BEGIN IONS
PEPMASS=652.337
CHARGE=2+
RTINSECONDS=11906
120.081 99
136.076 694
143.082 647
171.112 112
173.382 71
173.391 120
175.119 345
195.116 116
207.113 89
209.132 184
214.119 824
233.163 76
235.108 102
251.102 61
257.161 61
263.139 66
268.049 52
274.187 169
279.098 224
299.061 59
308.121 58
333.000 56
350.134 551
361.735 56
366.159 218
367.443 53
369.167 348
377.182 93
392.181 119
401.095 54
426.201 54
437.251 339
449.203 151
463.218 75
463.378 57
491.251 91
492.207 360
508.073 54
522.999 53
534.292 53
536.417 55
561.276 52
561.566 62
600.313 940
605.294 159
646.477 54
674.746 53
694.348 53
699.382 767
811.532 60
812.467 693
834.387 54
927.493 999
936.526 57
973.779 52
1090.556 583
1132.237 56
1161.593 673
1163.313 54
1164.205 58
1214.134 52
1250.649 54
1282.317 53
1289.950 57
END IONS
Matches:
* [Carbamyl]-VAYDLVYYVR - 90%
Modified residues: carbamylation on the N-terminus | Share of listed intensity explained: 76% | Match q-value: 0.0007 | Precursor neutral mass: 1302.659 Da | Order not shown by the fragments: none
Annotated peaks:
175.119 y1
274.187 y2
437.251 y3
600.313 y4
699.382 y5
812.467 y6
927.493 y7
1090.556 y8
1161.593 y9
143.082 b1
214.119 b2
377.182 b3
492.207 b4
605.294 b5
257.161 y2-NH3
207.113 int. AY-CO
235.108 int. AY
251.102 int. YD-CO
263.139 int. VY
279.098 int. YD
350.134 int. AYD
392.181 int. YDL
426.201 int. VYY
463.218 int. AYDL
491.251 int. YDLV
136.076 immonium Y

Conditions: Peptides were produced with trypsin as the protease. Tandem mass spectra were obtained on Orbitrap Fusion by means of HCD fragmentation.